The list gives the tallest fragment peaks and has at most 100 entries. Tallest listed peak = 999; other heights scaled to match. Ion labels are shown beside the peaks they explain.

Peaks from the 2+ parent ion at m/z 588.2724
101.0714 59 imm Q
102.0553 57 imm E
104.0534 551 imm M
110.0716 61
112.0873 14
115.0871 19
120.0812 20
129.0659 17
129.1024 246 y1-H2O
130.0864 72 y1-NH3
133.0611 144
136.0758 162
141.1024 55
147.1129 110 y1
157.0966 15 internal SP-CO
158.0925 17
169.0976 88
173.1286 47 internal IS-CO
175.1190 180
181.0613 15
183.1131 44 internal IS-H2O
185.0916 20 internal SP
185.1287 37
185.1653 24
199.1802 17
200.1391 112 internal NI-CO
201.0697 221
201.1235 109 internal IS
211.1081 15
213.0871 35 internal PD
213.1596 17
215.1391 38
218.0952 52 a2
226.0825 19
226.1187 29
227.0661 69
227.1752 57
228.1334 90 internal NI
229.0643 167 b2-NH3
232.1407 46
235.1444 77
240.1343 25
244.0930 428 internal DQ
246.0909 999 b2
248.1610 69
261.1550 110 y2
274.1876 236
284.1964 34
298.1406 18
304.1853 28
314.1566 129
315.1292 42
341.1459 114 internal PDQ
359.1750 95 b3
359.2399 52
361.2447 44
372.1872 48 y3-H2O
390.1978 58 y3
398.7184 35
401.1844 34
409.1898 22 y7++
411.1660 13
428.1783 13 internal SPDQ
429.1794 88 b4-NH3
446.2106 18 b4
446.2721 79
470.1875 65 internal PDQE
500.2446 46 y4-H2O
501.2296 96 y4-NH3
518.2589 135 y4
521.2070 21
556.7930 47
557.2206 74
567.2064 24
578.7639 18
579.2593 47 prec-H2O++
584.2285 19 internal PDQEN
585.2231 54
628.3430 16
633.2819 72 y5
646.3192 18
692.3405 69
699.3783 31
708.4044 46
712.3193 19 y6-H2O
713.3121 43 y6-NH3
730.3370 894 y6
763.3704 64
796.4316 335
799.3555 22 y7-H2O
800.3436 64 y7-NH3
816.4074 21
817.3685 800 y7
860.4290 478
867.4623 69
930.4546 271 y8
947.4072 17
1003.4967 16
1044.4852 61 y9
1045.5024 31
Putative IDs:
  MNISPDQENK (prob. 99%)
Calculated mass: 1174.5288 Da
Intensity explained: 63%
Bond coverage: 9 of 9
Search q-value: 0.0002
Organism: Trypanosoma brucei
Measured neutral mass: 1174.530 Da
Residues whose order the peaks leave open: none

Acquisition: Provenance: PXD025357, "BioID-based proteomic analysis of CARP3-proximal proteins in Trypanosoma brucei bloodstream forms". Species sampled: Trypanosoma brucei. Recorded for this sample: material: cells; time: bloodstream form. The protease here was trypsin. Measurements were performed with Q Exactive as the instrument. The software merged each recognised isotope cluster into one peak at charge 1.